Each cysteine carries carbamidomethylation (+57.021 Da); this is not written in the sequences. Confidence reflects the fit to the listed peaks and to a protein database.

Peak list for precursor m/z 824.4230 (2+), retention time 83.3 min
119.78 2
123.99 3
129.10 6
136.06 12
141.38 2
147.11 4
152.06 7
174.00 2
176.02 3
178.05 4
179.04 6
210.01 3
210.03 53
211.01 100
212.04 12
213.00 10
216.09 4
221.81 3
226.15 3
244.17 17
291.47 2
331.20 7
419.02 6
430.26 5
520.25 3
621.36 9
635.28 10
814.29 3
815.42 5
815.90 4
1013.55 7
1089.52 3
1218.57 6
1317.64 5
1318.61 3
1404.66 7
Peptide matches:
  YAREN(deam)GVNLAEVSPK (prob. 0.99)
PTMs: deamidation on N5
Elemental formula: C71H114N20O25
Matched intensity: 27%
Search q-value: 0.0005
Protein: Dihydrolipoyllysine-residue succinyltransferase component of 2-oxoglutarate dehydrogenase complex (odhB, Q99U75)
Location: 135-149
Observed mass: 1646.831 Da
Identified fragments: y1-H2O = 129.10, y1 = 147.11, y2-H2O = 226.15, y2 = 244.17, y3 = 331.20, y4 = 430.26, b4 = 520.25, b5 = 635.28, parent-H2O^2 = 815.42, parent-NH3^2 = 815.90, y10 = 1013.55, b10 = 1089.52, b11 = 1218.57, b12 = 1317.64, b13 = 1404.66

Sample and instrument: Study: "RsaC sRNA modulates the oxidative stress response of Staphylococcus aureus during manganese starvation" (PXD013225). Sample: Staphylococcus aureus. Protease: trypsin.